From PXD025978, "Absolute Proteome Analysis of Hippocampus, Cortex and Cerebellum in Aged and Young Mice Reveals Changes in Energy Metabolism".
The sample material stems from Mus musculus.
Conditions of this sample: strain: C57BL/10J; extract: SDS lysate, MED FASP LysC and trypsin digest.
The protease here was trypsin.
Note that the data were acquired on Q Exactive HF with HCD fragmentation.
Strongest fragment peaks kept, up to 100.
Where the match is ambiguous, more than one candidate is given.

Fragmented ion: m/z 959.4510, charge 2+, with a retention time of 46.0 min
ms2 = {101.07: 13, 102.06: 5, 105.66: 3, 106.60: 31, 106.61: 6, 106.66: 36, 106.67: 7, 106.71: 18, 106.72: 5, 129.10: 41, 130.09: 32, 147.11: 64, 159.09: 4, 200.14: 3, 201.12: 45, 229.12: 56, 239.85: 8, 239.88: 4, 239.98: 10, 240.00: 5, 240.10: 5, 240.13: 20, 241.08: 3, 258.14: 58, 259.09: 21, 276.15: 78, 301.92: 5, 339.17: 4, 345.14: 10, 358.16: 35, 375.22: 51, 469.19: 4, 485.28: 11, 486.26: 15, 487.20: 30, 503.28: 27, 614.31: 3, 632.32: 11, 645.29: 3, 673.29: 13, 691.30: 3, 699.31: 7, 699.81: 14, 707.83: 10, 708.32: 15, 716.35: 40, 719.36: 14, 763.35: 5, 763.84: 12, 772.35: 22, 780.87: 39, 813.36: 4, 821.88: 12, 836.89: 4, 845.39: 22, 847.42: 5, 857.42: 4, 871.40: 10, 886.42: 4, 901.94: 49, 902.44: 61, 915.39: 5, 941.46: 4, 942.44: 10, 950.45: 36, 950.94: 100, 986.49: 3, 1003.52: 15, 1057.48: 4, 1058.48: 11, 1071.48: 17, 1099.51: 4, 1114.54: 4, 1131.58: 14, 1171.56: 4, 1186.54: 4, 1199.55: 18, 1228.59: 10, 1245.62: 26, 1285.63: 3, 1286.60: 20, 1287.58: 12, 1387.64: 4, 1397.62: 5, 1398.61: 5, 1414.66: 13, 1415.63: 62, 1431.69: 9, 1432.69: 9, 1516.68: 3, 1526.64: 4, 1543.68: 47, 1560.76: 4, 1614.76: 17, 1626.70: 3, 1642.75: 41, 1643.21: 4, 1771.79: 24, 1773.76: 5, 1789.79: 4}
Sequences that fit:
1. DLEEWNQRQSEQVEK (99%)
PTMs: none
Calculated mass: 1916.8864 Da
Intensity explained: 84%
Bonds covered: 14 of 14
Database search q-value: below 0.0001
Protein: Clathrin light chain B (Cltb, Q6IRU5)
Organism: Mus musculus
Observed mass: 1916.887 Da
Fragment matches:
101.07 immonium Q
102.06 immonium E
129.10 y1-H2O
130.09 y1-NH3
147.11 y1
159.09 immonium W
201.12 a2
229.12 b2
241.08 int(EE-H2O)
258.14 y2-H2O
259.09 int(EE)
276.15 y2
345.14 int(QSE)
358.16 b3
375.22 y3
469.19 b4-H2O
485.28 y4-H2O
486.26 y4-NH3
487.20 b4
503.28 y4
614.31 y5-H2O
632.32 y5
673.29 b5
699.31 b11-H2O++
699.81 b11-NH3++
707.83 y11-NH3++
708.32 b11++
716.35 y11++
719.36 y6
763.35 b12-H2O++
763.84 b12-NH3++
772.35 b12++
780.87 y12++
813.36 b13-NH3++
821.88 b13++
836.89 y13-NH3++
845.39 y13++
847.42 y7
901.94 y14++
902.44 y14++ iso1
915.39 b7
950.45 precursor-H2O++
950.94 precursor-NH3++
986.49 y8-NH3
1003.52 y8
1071.48 b8
1114.54 y9-NH3
1131.58 y9
1199.55 b9
1228.59 y10-NH3
1245.62 y10
1286.60 b10
1397.62 b11-H2O
1398.61 b11-NH3
1414.66 y11-NH3
1415.63 b11
1431.69 y11
1432.69 y11 iso1
1526.64 b12-NH3
1543.68 b12
1560.76 y12
1614.76 a13
1642.75 b13
1771.79 b14